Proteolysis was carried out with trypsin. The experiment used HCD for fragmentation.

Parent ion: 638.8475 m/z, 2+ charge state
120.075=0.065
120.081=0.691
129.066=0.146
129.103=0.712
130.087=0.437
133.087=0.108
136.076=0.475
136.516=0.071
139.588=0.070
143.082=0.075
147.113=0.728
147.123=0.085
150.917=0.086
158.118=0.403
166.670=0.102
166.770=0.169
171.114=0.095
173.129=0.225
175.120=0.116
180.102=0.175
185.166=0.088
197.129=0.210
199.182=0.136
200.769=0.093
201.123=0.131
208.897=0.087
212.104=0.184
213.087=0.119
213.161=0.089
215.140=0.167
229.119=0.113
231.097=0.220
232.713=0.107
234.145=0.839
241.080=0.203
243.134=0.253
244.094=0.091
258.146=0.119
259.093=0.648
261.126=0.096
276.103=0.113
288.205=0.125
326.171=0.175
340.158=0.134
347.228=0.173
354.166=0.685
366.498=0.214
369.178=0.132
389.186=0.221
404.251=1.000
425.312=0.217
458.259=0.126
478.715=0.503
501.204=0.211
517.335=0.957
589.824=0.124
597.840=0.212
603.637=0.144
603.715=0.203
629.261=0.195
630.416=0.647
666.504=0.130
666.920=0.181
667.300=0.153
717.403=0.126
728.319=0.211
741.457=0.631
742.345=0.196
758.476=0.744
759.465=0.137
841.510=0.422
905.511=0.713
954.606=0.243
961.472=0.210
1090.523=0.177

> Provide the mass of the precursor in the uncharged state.
The neutral mass is 1275.680 Da, from (m/z − 1.00728) × 2.

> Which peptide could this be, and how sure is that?
EELM[Oxidation]QLLGLSK
Probability: 99%
Other possibilities: nothing close

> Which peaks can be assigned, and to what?
404.251 = y4 | 517.335 = y5 | 234.145 = y2 | 758.476 = y7 | 147.113 = y1 | 905.511 = y8 | 129.103 = y1-18 | 354.166 = b3-18 | 259.093 = b2 | 630.416 = y6 | 741.457 = y7-17 | 130.087 = y1-17 | 841.510 = y8-64 | 243.134 = int EL | 173.129 = int LS-28 | 389.186 = int LM[Oxidation]Q | 231.097 = a2 | 501.204 = b4-18 | 241.080 = b2-18 | 742.345 = b6-18 | 629.261 = b5-18 | 347.228 = y3 | 215.140 = int EL-28 | 201.123 = int LS | 258.146 = int GLS | 276.103 = int M[Oxidation]Q | 261.126 = int LM[Oxidation] | 171.114 = int LG

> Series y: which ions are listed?
y1, y2, y3, y4, y5, y6, y7 and y8.

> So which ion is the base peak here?
m/z 404.251 = y4; the last 4 residues (GLSK), charge 1+.

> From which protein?
tRNA (guanine(37)-N(1))-methyltransferase (TRMT5, Q32P41), residues 366 to 376.